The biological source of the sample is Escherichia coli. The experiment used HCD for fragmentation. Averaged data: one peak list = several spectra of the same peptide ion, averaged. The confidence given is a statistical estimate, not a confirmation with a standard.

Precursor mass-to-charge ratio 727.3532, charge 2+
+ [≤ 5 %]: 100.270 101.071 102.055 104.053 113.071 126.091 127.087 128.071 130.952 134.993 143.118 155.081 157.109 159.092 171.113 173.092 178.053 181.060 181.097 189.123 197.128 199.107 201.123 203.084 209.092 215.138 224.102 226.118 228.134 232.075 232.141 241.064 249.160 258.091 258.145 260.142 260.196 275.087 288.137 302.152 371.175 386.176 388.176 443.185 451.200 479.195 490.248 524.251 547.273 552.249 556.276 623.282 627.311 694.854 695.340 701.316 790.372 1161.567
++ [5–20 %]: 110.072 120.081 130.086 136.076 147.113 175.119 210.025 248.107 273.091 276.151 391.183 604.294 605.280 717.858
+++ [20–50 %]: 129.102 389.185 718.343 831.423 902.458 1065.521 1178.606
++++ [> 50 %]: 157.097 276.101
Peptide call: TM(+43.01)LYAINGGVDEK, 99%
PTMs: carbamylation on M2 | Formula: C62H100N16O22S | Calculated monoisotopic mass: 1452.6919 Da | Intensity explained: 75% | Cleavages seen: 10 of 12 | Protein: Formate acetyltransferase 1 (pflB, P09373) | Residues: 442-454 | Organism: Escherichia coli | Stretches of unproven order: T1-M2, D11-E12
Peak annotations: E immonium at 102.055; M immonium at 104.053; y1-18 at 129.102; y1-17 at 130.086; Y immonium at 136.076; y1 at 147.113; internal GV at 157.097; internal IN at 228.134; a2 at 248.107; b2-18 at 258.091; y2-18 at 258.145; internal M(+43.01)L-28 at 260.142; b2 at 276.101; internal M(+43.01)L at 288.137; b3-18 at 371.175; b3 at 389.185; y3 at 391.183; internal M(+43.01)LY at 451.200; y4 at 490.248; a4 at 524.251; y5 at 547.273; b4 at 552.249; y6 at 604.294; b5-18 at 605.280; b5 at 623.282; y7-17 at 701.316; y7 at 718.343; y8 at 831.423; y9 at 902.458; y10 at 1065.521; y11 at 1178.606